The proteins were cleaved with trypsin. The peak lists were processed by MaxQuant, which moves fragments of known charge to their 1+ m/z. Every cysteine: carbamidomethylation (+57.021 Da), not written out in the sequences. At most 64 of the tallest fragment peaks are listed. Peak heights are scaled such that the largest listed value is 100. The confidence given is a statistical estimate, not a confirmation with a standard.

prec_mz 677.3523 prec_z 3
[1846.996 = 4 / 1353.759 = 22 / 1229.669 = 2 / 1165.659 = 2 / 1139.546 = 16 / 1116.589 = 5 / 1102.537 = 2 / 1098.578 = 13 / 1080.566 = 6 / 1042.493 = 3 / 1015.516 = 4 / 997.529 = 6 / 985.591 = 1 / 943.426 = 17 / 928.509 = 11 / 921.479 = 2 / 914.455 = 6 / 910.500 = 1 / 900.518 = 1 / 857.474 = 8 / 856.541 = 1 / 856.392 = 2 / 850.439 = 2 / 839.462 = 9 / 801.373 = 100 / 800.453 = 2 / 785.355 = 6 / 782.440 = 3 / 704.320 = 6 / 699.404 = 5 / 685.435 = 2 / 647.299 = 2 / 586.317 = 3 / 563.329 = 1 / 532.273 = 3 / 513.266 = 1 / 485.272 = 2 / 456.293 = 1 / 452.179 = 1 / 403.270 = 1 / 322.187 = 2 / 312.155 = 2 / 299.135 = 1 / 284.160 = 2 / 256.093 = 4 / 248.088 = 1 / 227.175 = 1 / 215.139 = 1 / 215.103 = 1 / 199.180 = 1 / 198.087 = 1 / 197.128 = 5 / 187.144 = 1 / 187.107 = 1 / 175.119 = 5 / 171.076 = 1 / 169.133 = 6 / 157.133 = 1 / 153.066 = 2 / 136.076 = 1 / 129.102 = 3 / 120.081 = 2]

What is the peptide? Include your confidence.
KQDITITGASTLPGDEVER
Est. probability: 99%
Also possible: none

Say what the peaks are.
b2-H2O^2 (120.08), y1 (175.12), internal IT-CO (187.14), internal IT-H2O (197.13), internal IT (215.14), b4 (485.27), y4 (532.27), b5 (586.32), y5 (647.30), b6 (699.40), y6 (704.32), b7-H2O (782.44), b7 (800.45), y7 (801.37), b8-H2O (839.46), b8 (857.47), a9 (900.52), b9-H2O (910.50), y8 (914.46), b9 (928.51), b10-H2O (997.53), b11-H2O (1098.58), y10 (1102.54), b11 (1116.59), b12 (1229.67)

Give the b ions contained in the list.
b4, b5, b6, b7, b8, b9, b11 and b12.

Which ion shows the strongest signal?
m/z 801.373 is labelled y7, which refers to the last 7 residues (PGDEVER), charge 1+.

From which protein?
Stromal 70 kDa heat shock-related protein, chloroplastic (LOC104225008, A0A1U7W8V2, Nicotiana sylvestris), residues 556 to 574; the same sequence is also encoded elsewhere (other genes: 2).